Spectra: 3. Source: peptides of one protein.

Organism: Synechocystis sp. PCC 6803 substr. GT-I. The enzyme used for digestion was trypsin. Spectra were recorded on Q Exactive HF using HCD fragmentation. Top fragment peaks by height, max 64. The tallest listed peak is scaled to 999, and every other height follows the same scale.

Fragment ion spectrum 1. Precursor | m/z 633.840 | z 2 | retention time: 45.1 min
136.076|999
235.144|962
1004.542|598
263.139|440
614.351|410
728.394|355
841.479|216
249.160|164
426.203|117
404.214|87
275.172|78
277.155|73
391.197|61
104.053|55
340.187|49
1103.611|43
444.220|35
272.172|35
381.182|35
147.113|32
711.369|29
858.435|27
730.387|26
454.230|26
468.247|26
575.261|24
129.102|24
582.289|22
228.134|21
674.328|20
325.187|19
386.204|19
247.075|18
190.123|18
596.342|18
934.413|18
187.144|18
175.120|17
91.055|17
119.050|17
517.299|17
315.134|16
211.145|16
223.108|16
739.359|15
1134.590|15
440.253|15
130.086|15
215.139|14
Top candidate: YVYLNPLEGAK (near certain, 99%)
Assignments:
129.102  y1-H2O
130.086  y1-NH3
136.076  Y immonium
147.113  y1
211.145  internal PL
228.134  internal LN
235.144  a2
249.160  internal YL-CO
263.139  b2
275.172  y3
277.155  internal YL
325.187  internal LNP
340.187  internal PLE
386.204  y4-H2O
391.197  internal YLN
404.214  y4
426.203  b3
454.230  internal NPLE
468.247  internal PLEGA
517.299  y5
596.342  y6-H2O
614.351  y6
711.369  y7-NH3
728.394  y7
841.479  y8
1004.542  y9
1103.611  y10
Probable co-eluting peptide: SYTADDGSAVEMVMPGDR (3+), giving y1 175.120, y4 444.220, y5 575.261, y6 674.328, y8 934.413

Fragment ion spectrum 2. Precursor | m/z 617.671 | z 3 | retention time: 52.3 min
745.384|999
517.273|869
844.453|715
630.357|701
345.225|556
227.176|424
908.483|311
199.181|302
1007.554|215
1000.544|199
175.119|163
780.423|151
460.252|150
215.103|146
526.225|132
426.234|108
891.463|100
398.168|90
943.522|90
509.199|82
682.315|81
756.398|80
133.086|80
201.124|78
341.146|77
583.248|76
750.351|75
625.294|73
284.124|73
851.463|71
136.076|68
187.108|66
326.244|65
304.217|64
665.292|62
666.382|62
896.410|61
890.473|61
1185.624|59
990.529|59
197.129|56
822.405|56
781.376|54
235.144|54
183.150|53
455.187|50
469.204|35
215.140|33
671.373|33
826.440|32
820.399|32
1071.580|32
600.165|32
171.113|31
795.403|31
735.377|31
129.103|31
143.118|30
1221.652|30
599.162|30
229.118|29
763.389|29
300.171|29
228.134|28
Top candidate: ILVGPGENAGVVDLGDGLR (near certain, 99%)
Assignments:
143.118  internal LG-CO
171.113  internal LG
175.119  y1
187.108  internal VD-CO
199.181  a2
201.124  internal DL-CO
215.103  internal VD
227.176  b2
228.134  internal AGV
229.118  internal DL
284.124  internal PGE
326.244  b3
341.146  internal GPGE
345.225  y3
398.168  internal PGEN
460.252  y4
469.204  internal PGENA
517.273  y5
526.225  internal PGENAG
630.357  y6
666.382  b7
745.384  y7
763.389  y16(2+)
780.423  b8
826.440  y8-H2O
844.453  y8
851.463  b9
890.473  b10-H2O
891.463  b10-NH3
908.483  b10
943.522  y9
990.529  b11-NH3
1000.544  y10
1007.554  b11
1071.580  y11
1185.624  y12
1221.652  b13

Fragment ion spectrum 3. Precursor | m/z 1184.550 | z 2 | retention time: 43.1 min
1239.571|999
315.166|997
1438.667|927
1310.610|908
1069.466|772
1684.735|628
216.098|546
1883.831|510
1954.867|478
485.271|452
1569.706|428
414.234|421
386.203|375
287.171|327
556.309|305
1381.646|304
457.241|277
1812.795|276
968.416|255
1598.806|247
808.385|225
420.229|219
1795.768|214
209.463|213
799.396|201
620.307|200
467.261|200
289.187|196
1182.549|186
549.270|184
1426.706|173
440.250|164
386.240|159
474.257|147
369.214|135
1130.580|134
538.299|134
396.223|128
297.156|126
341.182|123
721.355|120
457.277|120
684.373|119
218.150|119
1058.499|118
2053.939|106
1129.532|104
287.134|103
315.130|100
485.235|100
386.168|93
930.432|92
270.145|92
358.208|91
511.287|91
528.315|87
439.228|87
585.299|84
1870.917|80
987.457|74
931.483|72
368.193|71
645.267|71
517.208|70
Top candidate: SGAVVAAQDMGAAGITC(cam)STAEMAAK (near certain, 99%)
Assignments:
216.098  b3
218.150  y2
287.171  a4
289.187  y3
297.156  b4-H2O
315.130  internal AQD
315.166  b4
386.168  internal AAQD
386.240  a5
396.223  b5-H2O
414.234  b5
420.229  y4
457.277  a6
467.261  b6-H2O
485.271  b6
528.315  a7
538.299  b7-H2O
549.270  y5
556.309  b7
620.307  y6
684.373  b8
721.355  y7
799.396  b9
808.385  y8
930.432  b10
968.416  y9
987.457  b11
1058.499  b12
1069.466  y10
1129.532  b13
1182.549  y11
1239.571  y12
1310.610  y13
1381.646  y14
1438.667  y15
1569.706  y16
1684.735  y17
1795.768  y18-NH3
1812.795  y18
1883.831  y19
1954.867  y20
2053.939  y21

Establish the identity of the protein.
Phosphoribosylformylglycinamidine synthase subunit PurL (purL, P72644).

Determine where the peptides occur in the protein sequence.
ILVGPGENAGVVDLGDGLR (66-84), SGAVVAAQDMGAAGITCSTAEMAAK (257-281), YVYLNPLEGAK (482-492).

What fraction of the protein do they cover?
Together they cover 55 out of 768 residues (7%).